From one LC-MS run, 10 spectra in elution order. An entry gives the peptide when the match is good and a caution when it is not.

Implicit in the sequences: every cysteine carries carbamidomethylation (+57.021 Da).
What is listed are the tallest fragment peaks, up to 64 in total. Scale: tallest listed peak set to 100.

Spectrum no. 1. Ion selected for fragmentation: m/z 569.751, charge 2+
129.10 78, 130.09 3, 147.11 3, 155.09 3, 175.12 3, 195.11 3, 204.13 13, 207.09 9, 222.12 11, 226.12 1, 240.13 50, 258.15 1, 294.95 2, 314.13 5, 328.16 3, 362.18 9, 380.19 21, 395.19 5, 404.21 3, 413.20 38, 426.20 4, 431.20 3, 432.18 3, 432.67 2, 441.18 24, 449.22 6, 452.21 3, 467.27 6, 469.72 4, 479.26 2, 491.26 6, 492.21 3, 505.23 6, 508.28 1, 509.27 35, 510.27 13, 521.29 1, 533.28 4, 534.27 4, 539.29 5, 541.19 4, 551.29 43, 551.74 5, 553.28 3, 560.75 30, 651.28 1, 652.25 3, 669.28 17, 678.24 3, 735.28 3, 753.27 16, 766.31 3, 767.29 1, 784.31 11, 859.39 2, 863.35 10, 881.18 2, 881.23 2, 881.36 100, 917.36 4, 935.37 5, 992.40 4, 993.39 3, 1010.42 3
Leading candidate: EKPDQDAEGK, carrying a sodium ion in place of a proton (+21.982 Da) at an undetermined site, fairly high
Identified fragments:
147.11 → y1
204.13 → y2
404.21 → y4
784.31 → y7
881.36 → y8
441.18 → y8^2
505.23 → y9^2
258.15 → b2
492.21 → b4
935.37 → b8
992.40 → b9
129.10 → y1-18
130.09 → y1-17
766.31 → y7-18
863.35 → y8-18
432.18 → y8-18^2
432.67 → y8-17^2
240.13 → b2-18
917.36 → b8-18
560.75 → parent-18^2

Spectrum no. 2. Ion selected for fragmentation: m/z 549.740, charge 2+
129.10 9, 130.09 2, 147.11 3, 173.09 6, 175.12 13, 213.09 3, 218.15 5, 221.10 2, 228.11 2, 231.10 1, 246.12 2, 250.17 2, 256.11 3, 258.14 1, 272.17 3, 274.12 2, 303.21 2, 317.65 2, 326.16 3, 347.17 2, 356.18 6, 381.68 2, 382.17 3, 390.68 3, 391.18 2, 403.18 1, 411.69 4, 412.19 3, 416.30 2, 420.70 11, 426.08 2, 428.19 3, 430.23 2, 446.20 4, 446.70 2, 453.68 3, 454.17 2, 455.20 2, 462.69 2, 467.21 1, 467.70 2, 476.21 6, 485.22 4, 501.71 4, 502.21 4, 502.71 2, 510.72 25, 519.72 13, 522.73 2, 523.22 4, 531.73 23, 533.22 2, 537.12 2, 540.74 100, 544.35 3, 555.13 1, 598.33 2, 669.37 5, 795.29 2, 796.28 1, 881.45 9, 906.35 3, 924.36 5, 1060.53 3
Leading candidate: EEEEQLKR and a calcium ion in place of two protons (+37.947 Da), position not fixed by the fragments, fairly high
Identified fragments:
175.12 → y1
303.21 → y2
416.30 → y3
544.35 → y4
420.70 → y6^2
485.22 → y7^2
426.08 → b3
555.13 → b4
796.28 → b6
924.36 → b7
462.69 → b7^2
411.69 → y6-18^2
412.19 → y6-17^2
476.21 → y7-18^2
537.12 → b4-18
906.35 → b7-18
453.68 → b7-18^2
454.17 → b7-17^2
231.10 → a2
540.74 → parent-18^2

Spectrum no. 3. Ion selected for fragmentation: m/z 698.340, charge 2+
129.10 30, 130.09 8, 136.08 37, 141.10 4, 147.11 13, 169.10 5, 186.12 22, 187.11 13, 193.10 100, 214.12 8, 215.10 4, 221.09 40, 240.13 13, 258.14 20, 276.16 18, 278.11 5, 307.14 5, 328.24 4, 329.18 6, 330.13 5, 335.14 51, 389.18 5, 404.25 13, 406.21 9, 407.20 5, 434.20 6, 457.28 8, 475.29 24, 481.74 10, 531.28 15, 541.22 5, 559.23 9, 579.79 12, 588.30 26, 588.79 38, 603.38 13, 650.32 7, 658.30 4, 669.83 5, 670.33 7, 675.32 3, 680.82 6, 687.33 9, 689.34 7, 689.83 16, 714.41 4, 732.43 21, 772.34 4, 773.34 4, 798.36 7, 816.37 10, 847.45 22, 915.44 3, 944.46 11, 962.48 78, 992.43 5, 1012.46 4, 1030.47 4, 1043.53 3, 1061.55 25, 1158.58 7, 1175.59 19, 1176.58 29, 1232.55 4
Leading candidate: GYNVN(+0.98)DEKAKEK, high
Identified fragments:
147.11 → y1
276.16 → y2
404.25 → y3
475.29 → y4
603.38 → y5
732.43 → y6
847.45 → y7
962.48 → y8
481.74 → y8^2
1061.55 → y9
531.28 → y9^2
1175.59 → y10
588.30 → y10^2
669.83 → y11^2
221.09 → b2
335.14 → b3
434.20 → b4
992.43 → b9
129.10 → y1-18
130.09 → y1-17
258.14 → y2-18
457.28 → y4-18
714.41 → y6-18
944.46 → y8-18
1043.53 → y9-18
579.79 → y10-17^2
1232.55 → b11-17
193.10 → a2
307.14 → a3
406.21 → a4
689.34 → parent-18^2
689.83 → parent-17^2
186.12 → internal NV-28
187.11 → internal VN(+0.98)-28
214.12 → internal NV
215.10 → internal VN(+0.98)
278.11 → internal YN
328.24 → internal KAK
329.18 → internal EKA
330.13 → internal VN(+0.98)D
136.08 → immonium Y
670.33 → y11^2+i

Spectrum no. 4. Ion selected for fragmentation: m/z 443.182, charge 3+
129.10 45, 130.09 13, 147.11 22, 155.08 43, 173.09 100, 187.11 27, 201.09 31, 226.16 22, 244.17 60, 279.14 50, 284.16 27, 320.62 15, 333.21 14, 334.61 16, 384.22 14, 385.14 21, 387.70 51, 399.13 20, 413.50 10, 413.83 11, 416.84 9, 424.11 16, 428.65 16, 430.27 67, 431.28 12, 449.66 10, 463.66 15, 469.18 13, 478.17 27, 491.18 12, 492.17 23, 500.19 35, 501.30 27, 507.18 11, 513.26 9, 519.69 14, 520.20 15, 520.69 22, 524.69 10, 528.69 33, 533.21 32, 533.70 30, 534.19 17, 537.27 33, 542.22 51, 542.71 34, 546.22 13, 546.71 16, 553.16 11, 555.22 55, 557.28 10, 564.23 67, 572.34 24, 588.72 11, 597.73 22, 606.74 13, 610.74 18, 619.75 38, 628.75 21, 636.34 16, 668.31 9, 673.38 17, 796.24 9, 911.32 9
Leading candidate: AEGAATEEEGTPK with a calcium ion in place of two protons (+37.947 Da) (unlocalised), low
Identified fragments:
147.11 → y1
244.17 → y2
564.23 → y11^2
628.75 → y12^2
201.09 → b2
129.10 → y1-18
130.09 → y1-17
226.16 → y2-18
384.22 → y4-18
513.26 → y5-18
555.22 → y11-18^2
619.75 → y12-18^2
173.09 → a2

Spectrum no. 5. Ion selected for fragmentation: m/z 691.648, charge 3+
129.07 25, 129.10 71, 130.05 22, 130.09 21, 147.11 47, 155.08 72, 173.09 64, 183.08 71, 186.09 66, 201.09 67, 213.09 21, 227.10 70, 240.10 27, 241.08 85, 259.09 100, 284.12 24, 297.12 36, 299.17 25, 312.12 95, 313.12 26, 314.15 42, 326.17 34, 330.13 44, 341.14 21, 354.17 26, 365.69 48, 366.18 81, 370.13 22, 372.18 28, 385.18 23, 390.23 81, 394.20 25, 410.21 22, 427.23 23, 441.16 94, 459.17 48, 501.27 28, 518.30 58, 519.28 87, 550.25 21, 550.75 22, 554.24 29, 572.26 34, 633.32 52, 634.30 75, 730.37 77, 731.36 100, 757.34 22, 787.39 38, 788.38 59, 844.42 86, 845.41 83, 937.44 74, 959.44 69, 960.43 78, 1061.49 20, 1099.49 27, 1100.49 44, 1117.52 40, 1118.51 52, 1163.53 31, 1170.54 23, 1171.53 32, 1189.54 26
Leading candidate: EAEELGQQAGTN(+0.98)GGPDQGSVK, fairly high
Identified fragments:
147.11 → y1
390.23 → y4
518.30 → y5
633.32 → y6
730.37 → y7
365.69 → y7^2
787.39 → y8
394.20 → y8^2
844.42 → y9
959.44 → y10
1117.52 → y12
201.09 → b2
330.13 → b3
459.17 → b4
572.26 → b5
757.34 → b7
129.10 → y1-18
130.09 → y1-17
501.27 → y5-17
1100.49 → y12-17
550.25 → y12-18^2
550.75 → y12-17^2
1170.54 → y13-18
1171.53 → y13-17
183.08 → b2-18
312.12 → b3-18
441.16 → b4-18
554.24 → b5-18
173.09 → a2
129.07 → internal AG
155.08 → internal GP
186.09 → internal GQ
213.09 → internal PD
241.08 → internal EE-18
259.09 → internal EE
299.17 → internal LGQ
314.15 → internal GQQ
341.14 → internal PDQ
354.17 → internal EEL-18
372.18 → internal EEL
385.18 → internal GQQA
427.23 → internal LGQQ

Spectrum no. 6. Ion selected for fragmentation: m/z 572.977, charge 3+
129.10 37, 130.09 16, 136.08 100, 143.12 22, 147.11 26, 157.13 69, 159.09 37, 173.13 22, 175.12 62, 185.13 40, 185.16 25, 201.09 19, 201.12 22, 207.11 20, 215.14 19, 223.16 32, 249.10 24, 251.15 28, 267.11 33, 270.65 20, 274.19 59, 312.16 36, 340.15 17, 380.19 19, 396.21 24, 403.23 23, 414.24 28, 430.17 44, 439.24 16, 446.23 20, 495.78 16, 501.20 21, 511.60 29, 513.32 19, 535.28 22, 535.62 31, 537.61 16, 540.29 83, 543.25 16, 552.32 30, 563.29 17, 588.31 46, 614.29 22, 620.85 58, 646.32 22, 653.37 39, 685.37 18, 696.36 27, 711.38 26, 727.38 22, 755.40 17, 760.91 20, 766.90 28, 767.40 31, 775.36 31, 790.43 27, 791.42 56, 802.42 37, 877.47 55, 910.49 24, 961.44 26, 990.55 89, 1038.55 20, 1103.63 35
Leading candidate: IAYEHILSHLHEVR, high
Identified fragments:
175.12 → y1
274.19 → y2
403.23 → y3
540.29 → y4
270.65 → y4^2
653.37 → y5
790.43 → y6
877.47 → y7
439.24 → y7^2
990.55 → y8
495.78 → y8^2
1103.63 → y9
552.32 → y9^2
620.85 → y10^2
685.37 → y11^2
766.90 → y12^2
511.60 → y12^3
802.42 → y13^2
535.28 → y13^3
185.13 → b2
614.29 → b5
727.38 → b6
157.13 → a2
173.13 → internal LS-28
201.12 → internal LS
223.16 → internal HI-28
249.10 → internal EH-18
251.15 → internal HI
267.11 → internal EH
380.19 → internal EHI
430.17 → internal YEH
543.25 → internal YEHI
136.08 → immonium Y
535.62 → y13^3+i
767.40 → y12^2+i

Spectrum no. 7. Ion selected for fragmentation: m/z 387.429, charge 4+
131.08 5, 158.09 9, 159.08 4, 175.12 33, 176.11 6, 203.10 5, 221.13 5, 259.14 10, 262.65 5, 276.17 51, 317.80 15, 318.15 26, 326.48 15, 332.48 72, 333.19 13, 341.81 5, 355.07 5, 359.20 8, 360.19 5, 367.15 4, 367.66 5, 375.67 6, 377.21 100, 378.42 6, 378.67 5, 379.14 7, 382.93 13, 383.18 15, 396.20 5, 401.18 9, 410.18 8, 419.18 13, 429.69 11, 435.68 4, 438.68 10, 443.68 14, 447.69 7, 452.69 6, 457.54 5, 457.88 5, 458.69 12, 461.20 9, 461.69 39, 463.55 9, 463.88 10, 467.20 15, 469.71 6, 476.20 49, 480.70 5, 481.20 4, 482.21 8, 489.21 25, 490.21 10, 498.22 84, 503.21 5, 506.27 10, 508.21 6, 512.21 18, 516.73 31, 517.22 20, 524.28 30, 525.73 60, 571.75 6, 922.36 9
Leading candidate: GTSDFLGLGHFTTR, carrying a calcium ion in place of two protons (+37.947 Da) at an undetermined site, low
Identified fragments:
175.12 → y1
276.17 → y2
377.21 → y3
524.28 → y4
262.65 → y4^2
463.55 → y12^3
159.08 → b2
512.21 → b10^2
158.09 → y1-17
259.14 → y2-17
359.20 → y3-18
360.19 → y3-17
506.27 → y4-18
503.21 → b10-18^2
131.08 → a2
382.93 → parent-18^4
383.18 → parent-18^4+i
463.88 → y12^3+i

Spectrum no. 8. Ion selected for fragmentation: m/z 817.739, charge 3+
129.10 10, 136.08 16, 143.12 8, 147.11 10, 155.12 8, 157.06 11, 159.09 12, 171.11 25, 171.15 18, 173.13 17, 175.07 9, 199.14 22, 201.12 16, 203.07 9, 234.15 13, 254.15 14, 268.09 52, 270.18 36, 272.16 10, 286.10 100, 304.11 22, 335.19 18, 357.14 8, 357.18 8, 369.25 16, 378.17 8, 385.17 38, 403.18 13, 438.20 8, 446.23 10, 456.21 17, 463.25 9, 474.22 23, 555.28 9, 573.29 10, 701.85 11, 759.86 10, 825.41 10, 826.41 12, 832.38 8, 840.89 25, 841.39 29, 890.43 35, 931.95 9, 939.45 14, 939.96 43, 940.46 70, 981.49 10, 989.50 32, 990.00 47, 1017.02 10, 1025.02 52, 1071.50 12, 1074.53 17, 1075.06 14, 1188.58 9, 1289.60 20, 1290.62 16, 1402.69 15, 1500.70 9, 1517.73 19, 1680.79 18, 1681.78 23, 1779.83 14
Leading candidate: unassigned

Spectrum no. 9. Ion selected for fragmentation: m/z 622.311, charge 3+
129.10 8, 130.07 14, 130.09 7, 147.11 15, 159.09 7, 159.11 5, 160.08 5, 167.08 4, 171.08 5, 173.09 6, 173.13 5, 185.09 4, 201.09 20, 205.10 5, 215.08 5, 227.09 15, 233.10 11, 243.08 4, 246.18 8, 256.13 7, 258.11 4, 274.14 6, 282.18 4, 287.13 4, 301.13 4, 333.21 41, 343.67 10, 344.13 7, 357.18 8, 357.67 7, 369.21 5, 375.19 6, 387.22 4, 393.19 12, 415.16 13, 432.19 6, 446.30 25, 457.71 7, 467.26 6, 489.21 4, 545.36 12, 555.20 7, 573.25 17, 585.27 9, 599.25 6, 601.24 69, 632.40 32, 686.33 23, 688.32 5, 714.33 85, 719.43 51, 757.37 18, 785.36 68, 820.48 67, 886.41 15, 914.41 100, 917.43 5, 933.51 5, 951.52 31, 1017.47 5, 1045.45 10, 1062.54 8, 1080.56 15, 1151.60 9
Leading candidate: M(+15.99)PT(-18.01)SWLAEMTSSVISVK, low or M(+15.99)PTS(-18.01)WLAEMTSSVISVK, very low
Too few site-determining ions to place the modification firmly.
Identified fragments (top candidate):
147.11 → y1
246.18 → y2
333.21 → y3
446.30 → y4
545.36 → y5
632.40 → y6
719.43 → y7
820.48 → y8
951.52 → y9
1080.56 → y10
1151.60 → y11
415.16 → b4
601.24 → b5
714.33 → b6
785.36 → b7
914.41 → b8
1045.45 → b9
129.10 → y1-18
130.09 → y1-17
933.51 → y9-18
467.26 → y9-18^2
1062.54 → y10-18
227.09 → b2-18
573.25 → a5
686.33 → a6
757.37 → a7
886.41 → a8
171.08 → internal T(-18.01)S
173.09 → internal AE-28
201.09 → internal AE
205.10 → internal MT-28
215.08 → internal MT-18
233.10 → internal MT
256.13 → internal SSV-18
274.14 → internal SSV
375.19 → internal TSSV
387.22 → internal SSVI
159.09 → immonium W

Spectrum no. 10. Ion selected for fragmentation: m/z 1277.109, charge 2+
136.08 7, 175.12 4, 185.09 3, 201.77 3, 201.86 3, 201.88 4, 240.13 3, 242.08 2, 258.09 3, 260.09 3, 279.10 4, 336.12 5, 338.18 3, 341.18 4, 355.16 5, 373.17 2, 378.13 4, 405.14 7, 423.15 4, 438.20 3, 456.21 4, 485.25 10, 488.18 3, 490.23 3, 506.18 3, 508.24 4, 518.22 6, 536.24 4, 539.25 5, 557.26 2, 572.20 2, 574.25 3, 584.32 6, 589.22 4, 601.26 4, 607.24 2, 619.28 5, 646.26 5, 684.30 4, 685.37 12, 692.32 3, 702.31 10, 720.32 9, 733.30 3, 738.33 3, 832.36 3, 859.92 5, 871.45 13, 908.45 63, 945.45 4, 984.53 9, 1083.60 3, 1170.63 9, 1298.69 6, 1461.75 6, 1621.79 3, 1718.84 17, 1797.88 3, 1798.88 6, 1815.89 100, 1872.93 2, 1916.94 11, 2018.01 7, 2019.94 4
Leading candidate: YN(+0.98)GSLTTPPCYQSVLWTVFYR, high
Identified fragments:
175.12 → y1
338.18 → y2
485.25 → y3
584.32 → y4
685.37 → y5
871.45 → y6
984.53 → y7
1083.60 → y8
1170.63 → y9
1298.69 → y10
1461.75 → y11
1621.79 → y12
1718.84 → y13
859.92 → y13^2
1815.89 → y14
908.45 → y14^2
1916.94 → y15
279.10 → b2
336.12 → b3
423.15 → b4
536.24 → b5
738.33 → b7
1797.88 → y14-18
1798.88 → y14-17
405.14 → b4-18
619.28 → b6-18
720.32 → b7-18
508.24 → a5
242.08 → internal N(+0.98)GS-18
258.09 → internal PC
260.09 → internal N(+0.98)GS
373.17 → internal N(+0.98)GSL
646.26 → internal PPCYQ
733.30 → internal PPCYQS
136.08 → immonium Y

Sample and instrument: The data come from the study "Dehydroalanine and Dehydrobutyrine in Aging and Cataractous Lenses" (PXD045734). The sample originates from Homo sapiens. Proteins were digested with trypsin. Fragment spectra were generated by HCD and measured on Q Exactive.